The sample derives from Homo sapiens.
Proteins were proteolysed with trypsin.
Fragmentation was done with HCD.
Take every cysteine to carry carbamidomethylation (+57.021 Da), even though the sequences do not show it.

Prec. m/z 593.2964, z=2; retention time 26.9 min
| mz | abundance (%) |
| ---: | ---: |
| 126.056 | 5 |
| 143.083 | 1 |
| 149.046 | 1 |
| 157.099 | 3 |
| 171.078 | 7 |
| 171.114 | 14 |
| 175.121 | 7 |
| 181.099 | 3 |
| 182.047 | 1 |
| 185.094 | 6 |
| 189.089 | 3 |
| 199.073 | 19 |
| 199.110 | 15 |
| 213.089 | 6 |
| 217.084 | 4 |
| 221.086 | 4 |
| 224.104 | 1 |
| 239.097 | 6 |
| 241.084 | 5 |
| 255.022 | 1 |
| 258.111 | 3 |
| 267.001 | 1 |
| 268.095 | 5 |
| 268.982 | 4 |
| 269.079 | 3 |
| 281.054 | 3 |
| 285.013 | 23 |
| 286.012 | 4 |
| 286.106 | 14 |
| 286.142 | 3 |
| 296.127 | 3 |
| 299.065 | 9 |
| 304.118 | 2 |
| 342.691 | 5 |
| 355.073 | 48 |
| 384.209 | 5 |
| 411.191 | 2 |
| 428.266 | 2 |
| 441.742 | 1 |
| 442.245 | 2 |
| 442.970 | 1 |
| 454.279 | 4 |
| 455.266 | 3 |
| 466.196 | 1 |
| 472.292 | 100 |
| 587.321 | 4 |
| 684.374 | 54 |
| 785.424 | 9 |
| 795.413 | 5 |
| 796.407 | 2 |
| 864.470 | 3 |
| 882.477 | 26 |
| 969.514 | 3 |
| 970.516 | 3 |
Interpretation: N(deam)TSPTPDPTVR
Confidence: almost certain, 99%
Alternatives: n/a
Formula: C49H80N14O20
Monoisotopic mass: 1184.5673 Da
Explained intensity: 68%
Backbone bonds with an ion: 7 of 10
From protein: Protein ARMCX6 (ARMCX6, Q7L4S7)
Residues: 165-175
Observed mass: 1184.578 Da
Assigned peaks: y1 = 175.12, y4 = 472.29, y5 = 587.32, y6 = 684.37, y6^2 = 342.69, y7 = 785.42, y8 = 882.48, y8^2 = 441.74, y9 = 969.51, b2 = 217.08, b3 = 304.12, y4-18 = 454.28, y4-17 = 455.27, y7-18^2 = 384.21, y8-18 = 864.47, b2-18 = 199.07, b3-18 = 286.11, a2 = 189.09, SP-28 internal = 157.10, PT-28 internal = 171.11, PT-18 internal = 181.10, SP internal = 185.09, PT internal = 199.11, PD internal = 213.09, TSP internal = 286.14, PTPD internal = 411.19, y9 isotope = 970.52